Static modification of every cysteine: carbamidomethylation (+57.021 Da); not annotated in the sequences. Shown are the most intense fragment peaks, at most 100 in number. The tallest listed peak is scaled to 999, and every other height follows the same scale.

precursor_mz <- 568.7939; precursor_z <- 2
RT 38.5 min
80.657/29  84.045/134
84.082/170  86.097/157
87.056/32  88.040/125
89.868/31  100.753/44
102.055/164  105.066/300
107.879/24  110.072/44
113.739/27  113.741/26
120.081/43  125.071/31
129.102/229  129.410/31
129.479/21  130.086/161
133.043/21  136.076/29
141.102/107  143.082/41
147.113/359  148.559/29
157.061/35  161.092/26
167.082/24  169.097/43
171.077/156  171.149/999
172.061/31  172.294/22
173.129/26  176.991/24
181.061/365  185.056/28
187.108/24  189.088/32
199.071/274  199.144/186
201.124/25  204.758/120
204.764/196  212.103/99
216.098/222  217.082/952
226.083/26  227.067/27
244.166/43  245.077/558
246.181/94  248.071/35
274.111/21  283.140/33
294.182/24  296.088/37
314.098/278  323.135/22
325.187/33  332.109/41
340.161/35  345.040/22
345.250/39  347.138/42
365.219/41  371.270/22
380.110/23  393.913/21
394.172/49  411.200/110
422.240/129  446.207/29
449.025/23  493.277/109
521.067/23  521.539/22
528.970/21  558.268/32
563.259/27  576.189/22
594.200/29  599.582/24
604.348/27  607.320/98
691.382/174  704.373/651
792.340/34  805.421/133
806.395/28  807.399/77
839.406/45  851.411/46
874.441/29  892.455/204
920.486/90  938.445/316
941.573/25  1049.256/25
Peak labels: 171.149 -> a2, 147.113 -> y1, 938.445 -> y8, 129.102 -> y1-H2O, 199.144 -> b2, 691.382 -> y6, 84.082 -> imm(K-NH3), 130.086 -> y1-NH3, 246.181 -> y2, 851.411 -> y7, 347.138 -> int. VSC, 345.250 -> y3, 792.340 -> b7, 446.207 -> b4, 604.348 -> y5, 133.043 -> imm(C(cam))
Sequence: VVSCSCVVVK
Conf.: secure, 99%
Modifications: only the fixed ones
Formula: C47H85N13O15S2
Theoretical neutral mass: 1135.5730 Da
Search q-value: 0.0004
Observed mass: 1135.573 Da

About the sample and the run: Proteins were proteolysed with trypsin. The instrument used was Q Exactive.